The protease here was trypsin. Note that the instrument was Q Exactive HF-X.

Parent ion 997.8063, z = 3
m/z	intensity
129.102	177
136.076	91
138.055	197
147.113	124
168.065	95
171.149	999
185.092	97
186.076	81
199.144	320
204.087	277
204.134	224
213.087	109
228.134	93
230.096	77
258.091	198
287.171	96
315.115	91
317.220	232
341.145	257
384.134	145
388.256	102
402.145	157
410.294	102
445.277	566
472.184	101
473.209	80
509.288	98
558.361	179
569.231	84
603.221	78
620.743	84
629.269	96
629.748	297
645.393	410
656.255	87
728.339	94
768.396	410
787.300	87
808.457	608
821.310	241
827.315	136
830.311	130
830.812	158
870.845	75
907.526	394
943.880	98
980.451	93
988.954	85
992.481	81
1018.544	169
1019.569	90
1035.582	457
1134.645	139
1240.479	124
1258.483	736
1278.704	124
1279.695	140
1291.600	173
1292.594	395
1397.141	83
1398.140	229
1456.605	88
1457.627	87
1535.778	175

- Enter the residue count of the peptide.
  Peptide length = 29 residues.

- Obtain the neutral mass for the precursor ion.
  2990.397 Da, the result of (m/z minus 1.00728) times 3.

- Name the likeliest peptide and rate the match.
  {"VVPDQMMSHGGTTDPC[Carbamidomethyl]GSVQVYSIGALGK": "99%"}

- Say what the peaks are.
  147.113 = y1, 204.134 = y2, 317.220 = y3, 388.256 = y4, 445.277 = y5, 558.361 = y6, 645.393 = y7, 808.457 = y8, 907.526 = y9, 1035.582 = y10, 1134.645 = y11, 1278.704 = y13, 1535.778 = y15, 768.396 = y15 2+, 1397.141 = y27 2+, 199.144 = b2, 129.102 = y1-H2O, 509.288 = y10-H2O 2+, 171.149 = a2, 185.092 = internal PD-CO, 213.087 = internal PD, 228.134 = internal VQ, 230.096 = internal PC[Carbamidomethyl]-CO, 258.091 = internal PC[Carbamidomethyl], 315.115 = internal PC[Carbamidomethyl]G, 341.145 = internal PDQ, 402.145 = internal PC[Carbamidomethyl]GS, 472.184 = internal PDQM, 629.269 = internal PC[Carbamidomethyl]GSVQ, 136.076 = Imm-Y

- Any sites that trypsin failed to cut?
  None were missed.